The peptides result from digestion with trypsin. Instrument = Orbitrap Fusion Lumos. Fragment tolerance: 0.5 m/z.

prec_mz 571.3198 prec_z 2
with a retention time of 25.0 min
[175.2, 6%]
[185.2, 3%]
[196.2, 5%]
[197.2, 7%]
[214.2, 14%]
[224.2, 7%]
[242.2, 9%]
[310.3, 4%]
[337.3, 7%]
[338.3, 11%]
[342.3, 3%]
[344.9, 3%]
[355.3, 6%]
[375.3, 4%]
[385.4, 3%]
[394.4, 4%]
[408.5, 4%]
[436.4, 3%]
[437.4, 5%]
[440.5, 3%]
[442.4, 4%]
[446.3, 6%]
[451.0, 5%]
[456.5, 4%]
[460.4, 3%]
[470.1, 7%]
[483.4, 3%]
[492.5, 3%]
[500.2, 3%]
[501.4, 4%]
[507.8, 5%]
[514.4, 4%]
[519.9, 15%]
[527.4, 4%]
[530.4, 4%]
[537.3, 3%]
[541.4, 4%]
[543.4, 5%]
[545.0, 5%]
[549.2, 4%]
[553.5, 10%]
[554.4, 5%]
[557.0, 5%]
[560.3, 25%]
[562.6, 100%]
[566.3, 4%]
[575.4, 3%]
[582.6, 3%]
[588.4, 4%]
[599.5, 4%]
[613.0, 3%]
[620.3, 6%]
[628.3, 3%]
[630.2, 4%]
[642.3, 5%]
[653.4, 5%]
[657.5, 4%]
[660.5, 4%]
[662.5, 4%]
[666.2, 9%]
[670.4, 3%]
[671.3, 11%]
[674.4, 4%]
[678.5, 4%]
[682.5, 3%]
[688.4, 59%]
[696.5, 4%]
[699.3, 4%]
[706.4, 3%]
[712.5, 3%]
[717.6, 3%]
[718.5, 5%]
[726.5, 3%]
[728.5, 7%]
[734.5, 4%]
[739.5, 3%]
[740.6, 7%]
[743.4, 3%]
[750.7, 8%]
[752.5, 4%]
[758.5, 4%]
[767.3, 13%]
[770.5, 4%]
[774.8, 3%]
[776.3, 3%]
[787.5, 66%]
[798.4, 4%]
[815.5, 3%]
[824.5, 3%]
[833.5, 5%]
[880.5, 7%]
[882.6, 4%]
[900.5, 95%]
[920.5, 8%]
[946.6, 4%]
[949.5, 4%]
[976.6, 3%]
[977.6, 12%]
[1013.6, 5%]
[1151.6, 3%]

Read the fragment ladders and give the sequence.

From precursor m/z 571.3198 and charge 2+, the neutral mass comes to 1140.625 Da.

With water plus a proton (19.018) as the starting point, the y ladder from the C-terminus reads:
y1 175.2: +156.2 = R
y3 375.3: +200.1 = a gap that could be A + E, or L/I + S, or T + V
y4 446.3: +71.0 = A
y5 560.3: +114.0 = N
y6 688.4: +128.1 = K/Q
y7 787.5: +99.1 = V
y8 900.5: +113.0 = L/I
y9 1013.6: +113.1 = L/I
Gap between the last y ion and the whole peptide (MH+): 128.0 = K/Q

b series, read from the N-terminus, beginning at a proton (1.007):
b2 242.2: +241.2 = a gap that could be K/Q + L/I
b3 355.3: +113.1 = L/I
b? 696.5: +341.2 = a gap, not read here
b? 767.3: +70.8 = A
(MH+ - H2O) less the final b ion: 356.3 = a gap, not read here

Combined: (K/Q)LLV(K/Q)NA<gap 200.1>R. These steps give only the mass of each gap. L stands for leucine or isoleucine, which have the same mass.

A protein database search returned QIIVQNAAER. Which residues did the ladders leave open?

200.1: AE, 200.080 by calculation
Calculated mass 1140.625 Da; observed 1140.625 Da.

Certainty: 99%
Ions assigned:
| m/z | ion |
|---|---|
| 175.2 | y1 |
| 375.3 | y3 |
| 446.3 | y4 |
| 560.3 | y5 |
| 688.4 | y6 |
| 787.5 | y7 |
| 900.5 | y8 |
| 1013.6 | y9 |
| 242.2 | b2 |
| 355.3 | b3 |
| 696.5 | b6 |
| 767.3 | b7 |
| 670.4 | y6-H2O |
| 671.3 | y6-NH3 |
| 882.6 | y8-H2O |
| 224.2 | b2-H2O |
| 337.3 | b3-H2O |
| 338.3 | b3-NH3 |
| 436.4 | b4-H2O |
| 437.4 | b4-NH3 |
| 678.5 | b6-H2O |
| 949.5 | b9-H2O |
| 214.2 | a2 |
| 562.6 | precursor-H2O^2 |